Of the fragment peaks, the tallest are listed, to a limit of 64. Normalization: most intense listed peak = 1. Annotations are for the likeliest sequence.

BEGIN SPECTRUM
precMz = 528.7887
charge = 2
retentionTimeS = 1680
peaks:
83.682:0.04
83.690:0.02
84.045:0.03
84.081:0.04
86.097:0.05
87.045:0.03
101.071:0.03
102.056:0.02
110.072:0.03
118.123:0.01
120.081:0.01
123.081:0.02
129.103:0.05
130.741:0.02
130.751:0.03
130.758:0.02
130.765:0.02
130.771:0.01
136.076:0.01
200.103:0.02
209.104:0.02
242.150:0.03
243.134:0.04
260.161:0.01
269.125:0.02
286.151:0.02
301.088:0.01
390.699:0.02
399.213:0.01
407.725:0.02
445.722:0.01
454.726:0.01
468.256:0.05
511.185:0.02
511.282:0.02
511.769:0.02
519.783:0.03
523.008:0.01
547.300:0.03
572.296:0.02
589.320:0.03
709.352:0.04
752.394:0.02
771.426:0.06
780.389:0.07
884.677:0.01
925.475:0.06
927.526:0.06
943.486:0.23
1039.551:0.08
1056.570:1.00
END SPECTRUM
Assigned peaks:
260.161: y2
468.256: y4
771.426: y6
927.526: y7
286.151: b2
589.320: b4
399.213: b6(2+)
925.475: b7
242.150: y2-18
243.134: y2-17
269.125: b2-17
572.296: b4-17
709.352: b5-17
780.389: b6-17
390.699: b6-17(2+)
454.726: b7-17(2+)
102.056: a1
519.783: parent-18(2+)
1056.570: parent
84.045: imm(E-18)
86.097: imm(L/I)
101.071: imm(Q)
110.072: imm(H)
120.081: imm(F)
Peptide: ERFRHAQL
ID confidence: 99%
Next best: none
Mods: none
Calculated mass: 1055.5625 Da
Protein: N-acylglucosamine 2-epimerase (RENBP, P51606)
Protein positions: 83-90
Protein's organism: Homo sapiens
Order not fixed by the main ion series: F3-R4, H5-A6

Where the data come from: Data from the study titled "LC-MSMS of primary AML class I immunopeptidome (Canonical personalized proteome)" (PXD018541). The sample was prepared from Homo sapiens. The sample: material: leukemic blasts; clinical group: acute myeloid leukemia; extract: MHC class I peptides. Take into account that no protease digestion was applied to these peptides. MS instrument: Q Exactive HF.